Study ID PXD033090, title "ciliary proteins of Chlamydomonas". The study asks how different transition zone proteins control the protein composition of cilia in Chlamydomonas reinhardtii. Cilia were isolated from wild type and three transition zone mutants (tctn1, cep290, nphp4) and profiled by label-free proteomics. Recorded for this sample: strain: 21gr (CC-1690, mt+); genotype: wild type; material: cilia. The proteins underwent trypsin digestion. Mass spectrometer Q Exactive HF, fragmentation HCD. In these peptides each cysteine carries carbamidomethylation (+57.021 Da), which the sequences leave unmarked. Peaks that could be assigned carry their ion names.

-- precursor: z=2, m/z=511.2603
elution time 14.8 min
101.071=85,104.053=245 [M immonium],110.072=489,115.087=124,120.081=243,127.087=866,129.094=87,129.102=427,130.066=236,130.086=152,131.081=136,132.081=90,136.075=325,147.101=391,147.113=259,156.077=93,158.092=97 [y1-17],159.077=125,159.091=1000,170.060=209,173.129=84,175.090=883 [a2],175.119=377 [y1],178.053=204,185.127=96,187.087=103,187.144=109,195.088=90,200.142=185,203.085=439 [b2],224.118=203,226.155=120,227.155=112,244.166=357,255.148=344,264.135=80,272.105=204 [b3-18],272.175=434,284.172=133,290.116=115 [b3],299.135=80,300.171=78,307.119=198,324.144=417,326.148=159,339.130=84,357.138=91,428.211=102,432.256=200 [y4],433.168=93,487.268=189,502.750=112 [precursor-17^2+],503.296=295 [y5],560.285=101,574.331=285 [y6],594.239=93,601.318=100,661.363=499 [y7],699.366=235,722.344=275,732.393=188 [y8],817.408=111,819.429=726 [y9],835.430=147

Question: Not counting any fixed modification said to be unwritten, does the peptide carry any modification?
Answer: No.

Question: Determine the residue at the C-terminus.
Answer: R, that is, arginine.

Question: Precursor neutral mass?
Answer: Evaluating 2 × (m/z − 1.00728) gives 1020.506 Da.

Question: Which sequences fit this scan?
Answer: AMSASAAGSLR
Assignment confidence: 99%

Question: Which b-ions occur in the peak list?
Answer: b2 and b3.

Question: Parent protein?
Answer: Uncharacterized protein (CHLRE_17g732150v5, A8JFD9), residues 43 to 53.

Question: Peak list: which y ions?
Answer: y1, y4, y5, y6, y7, y8 and y9.